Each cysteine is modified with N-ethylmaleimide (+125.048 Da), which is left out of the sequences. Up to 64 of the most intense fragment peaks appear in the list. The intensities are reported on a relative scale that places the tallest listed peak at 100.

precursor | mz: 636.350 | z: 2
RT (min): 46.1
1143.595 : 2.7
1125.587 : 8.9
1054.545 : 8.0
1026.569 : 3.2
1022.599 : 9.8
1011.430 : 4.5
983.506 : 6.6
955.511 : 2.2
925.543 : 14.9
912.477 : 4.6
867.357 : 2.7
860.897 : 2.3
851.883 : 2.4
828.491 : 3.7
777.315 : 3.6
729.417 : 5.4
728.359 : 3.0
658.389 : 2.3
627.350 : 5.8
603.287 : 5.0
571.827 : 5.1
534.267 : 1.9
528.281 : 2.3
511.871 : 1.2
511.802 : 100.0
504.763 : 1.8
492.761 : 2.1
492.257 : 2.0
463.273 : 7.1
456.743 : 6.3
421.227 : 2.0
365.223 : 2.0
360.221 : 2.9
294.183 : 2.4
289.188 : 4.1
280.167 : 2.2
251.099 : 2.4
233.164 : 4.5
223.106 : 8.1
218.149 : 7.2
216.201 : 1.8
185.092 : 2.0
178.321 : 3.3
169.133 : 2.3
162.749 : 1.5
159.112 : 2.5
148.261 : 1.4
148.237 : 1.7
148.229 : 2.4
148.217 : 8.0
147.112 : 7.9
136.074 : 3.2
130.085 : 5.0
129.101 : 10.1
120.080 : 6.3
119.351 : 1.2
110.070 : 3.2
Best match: ERLEAELAAAAK
Match confidence: high
Could also be: none close
Modified residues: none
Elemental formula: C54H94N16O19
Theoretical neutral mass: 1270.6881 Da
Backbone bonds with an ion: 8 of 11
Identified fragments: [(147.112, "y1+"), (218.149, "y2+"), (289.188, "y3+"), (360.221, "y4+"), (571.827, "y11++"), (528.281, "b4+"), (728.359, "b6+"), (421.227, "b7++"), (912.477, "b8+"), (456.743, "b8++"), (983.506, "b9+"), (492.257, "b9++"), (1054.545, "b10+"), (1125.587, "b11+"), (129.101, "y1-H2O+"), (130.085, "y1-NH3+"), (955.511, "a9+"), (627.350, "p-H2O++"), (492.761, "b9++ M+1")]

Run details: The study's record names Yarrowia lipolytica and Rhodotorula toruloides. The sample: strain: IFO0880; material: cells; method: label-free data-dependent acquisition, Orbitrap Fusion Lumos. The sample was digested using trypsin. Note that fragmentation was by HCD.